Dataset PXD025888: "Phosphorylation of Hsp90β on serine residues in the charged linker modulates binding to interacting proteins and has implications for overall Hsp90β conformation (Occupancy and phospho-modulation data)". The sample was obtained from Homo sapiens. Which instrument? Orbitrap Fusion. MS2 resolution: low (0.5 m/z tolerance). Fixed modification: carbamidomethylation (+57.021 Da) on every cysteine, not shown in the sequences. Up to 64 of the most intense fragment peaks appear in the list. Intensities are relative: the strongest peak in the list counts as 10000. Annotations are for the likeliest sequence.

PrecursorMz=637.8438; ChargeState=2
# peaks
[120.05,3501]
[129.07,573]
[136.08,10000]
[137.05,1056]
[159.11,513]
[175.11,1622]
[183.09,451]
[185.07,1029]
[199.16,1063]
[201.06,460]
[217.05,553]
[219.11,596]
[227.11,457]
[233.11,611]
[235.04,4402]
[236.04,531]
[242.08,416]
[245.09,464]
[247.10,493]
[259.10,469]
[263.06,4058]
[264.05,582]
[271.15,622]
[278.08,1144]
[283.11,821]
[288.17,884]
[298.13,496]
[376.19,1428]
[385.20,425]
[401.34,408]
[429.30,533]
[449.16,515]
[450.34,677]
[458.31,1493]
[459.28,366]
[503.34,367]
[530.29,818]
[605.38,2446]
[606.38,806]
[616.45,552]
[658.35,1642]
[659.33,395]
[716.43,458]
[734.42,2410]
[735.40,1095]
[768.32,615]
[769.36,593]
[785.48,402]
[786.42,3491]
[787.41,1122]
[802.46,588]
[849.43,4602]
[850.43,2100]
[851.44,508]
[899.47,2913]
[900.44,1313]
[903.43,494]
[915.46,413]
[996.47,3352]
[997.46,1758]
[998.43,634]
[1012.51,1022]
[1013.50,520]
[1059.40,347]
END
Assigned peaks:
185.07 → y1 +R[+10.0083]
298.13 → y2 +L
429.30 → y3 +M
530.29 → y4 +T
658.35 → y5 +Q
786.42 → y6 +Q
899.47 → y7 +L
450.34 → y7^2
1012.51 → y8 +L
263.06 → b2 +DF
376.19 → b3 +L
768.32 → y6-H2O
245.09 → b2-H2O
235.04 → a2
120.05 → Imm-F
659.33 → y5 iso1
787.41 → y6 iso1
900.44 → y7 iso1
1013.50 → y8 iso1
Peptide call: DFLLQQTMLR[+10.0083] - confident
Mods: a heavy SILAC label on R10; Molecular formula: C50[13C]6H93N11[15N]4O16S; Calculated mass: 1273.6728 Da; Precursor error: +0.2 ppm; From protein: Lactoylglutathione lyase (GLO1, Q04760); Protein positions: 29-38; Organism: Homo sapiens; Precursor neutral mass: 1273.673 Da; Order not shown by the fragments: D1-F2